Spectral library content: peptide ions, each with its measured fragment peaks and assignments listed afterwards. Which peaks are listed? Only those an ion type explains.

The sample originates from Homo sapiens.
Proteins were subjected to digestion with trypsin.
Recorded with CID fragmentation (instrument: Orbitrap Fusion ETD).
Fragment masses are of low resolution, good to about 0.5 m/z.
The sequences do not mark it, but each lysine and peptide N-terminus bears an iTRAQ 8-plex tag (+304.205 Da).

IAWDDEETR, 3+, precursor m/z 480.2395
159.12 <11> <imm W>
276.22 <20> <y2>
325.20 <16> <y5^2>
382.68 <29> <y6^2>
395.77 <29> <b4^2>
405.26 <27> <y3>
418.31 <93> <b1>
419.30 <20> <b1 13C>
453.27 <13> <b5^2>
489.31 <100> <b2>
490.34 <23> <b2 13C>
511.24 <55> <y8^2>
517.78 <15> <b6^2>
534.26 <20> <y4>
582.23 <12> <b7^2>
649.30 <63> <y5>
650.27 <23> <y5 13C>
675.41 <23> <b3>
764.31 <50> <y6>
765.31 <21> <y6 13C>
790.44 <12> <b4>
Probability correct: 0.99

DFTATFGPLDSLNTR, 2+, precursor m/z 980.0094
420.27 <52> <b1>
539.35 <16> <a2>
567.28 <16> <b2>
590.37 <100> <y5>
591.41 <29> <y5 13C>
668.38 <15> <b3>
739.47 <21> <b4>
822.48 <25> <b5-H2O>
840.42 <23> <b5>
915.53 <21> <y8>
916.51 <13> <y8 13C>
970.97 <31> <p-H2O^2>
972.55 <49> <y9>
973.51 <22> <y9 13C>
1044.55 <18> <b7>
1045.53 <13> <b7 13C>
1119.59 <25> <y10>
1120.58 <19> <y10 13C>
1220.68 <25> <y11>
1291.65 <22> <y12>
1292.69 <21> <y12 13C>
1369.71 <48> <b10>
1370.71 <51> <b10 13C>
1392.72 <16> <y13>
1393.78 <13> <y13 13C>
1539.80 <33> <y14>
Probability correct: 0.99